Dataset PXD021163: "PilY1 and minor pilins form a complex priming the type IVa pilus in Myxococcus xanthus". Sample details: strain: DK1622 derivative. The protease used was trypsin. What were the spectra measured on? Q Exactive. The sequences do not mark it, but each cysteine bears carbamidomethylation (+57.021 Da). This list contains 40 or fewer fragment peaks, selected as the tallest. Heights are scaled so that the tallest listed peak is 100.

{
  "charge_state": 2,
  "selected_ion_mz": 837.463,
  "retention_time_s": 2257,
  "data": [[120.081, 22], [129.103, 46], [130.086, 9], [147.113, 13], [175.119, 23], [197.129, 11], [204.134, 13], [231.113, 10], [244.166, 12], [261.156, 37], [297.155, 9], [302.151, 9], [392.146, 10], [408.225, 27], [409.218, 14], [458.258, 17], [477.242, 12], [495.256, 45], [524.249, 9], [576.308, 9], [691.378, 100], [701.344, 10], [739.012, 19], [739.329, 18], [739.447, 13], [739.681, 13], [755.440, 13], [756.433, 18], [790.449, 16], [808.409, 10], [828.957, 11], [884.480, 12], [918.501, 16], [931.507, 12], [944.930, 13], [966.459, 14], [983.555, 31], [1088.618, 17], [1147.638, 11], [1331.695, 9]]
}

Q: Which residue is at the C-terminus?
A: K, lysine.

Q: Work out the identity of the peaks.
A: 120.081 [Imm-F], 129.103 [y1-H2O], 130.086 [y1-NH3], 147.113 [y1], 197.129 [internal VP], 204.134 [y2], 261.156 [y3], 408.225 [y4], 458.258 [b4], 477.242 [y5-H2O], 495.256 [y5], 576.308 [y6-H2O], 691.378 [y7], 756.433 [b7], 790.449 [y8], 828.957 [precursor-NH3++], 884.480 [b8], 918.501 [y9], 983.555 [b9], 1088.618 [y11], 1331.695 [y13]

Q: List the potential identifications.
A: KTLDQGIQVPVSFGGK (confidence 99%)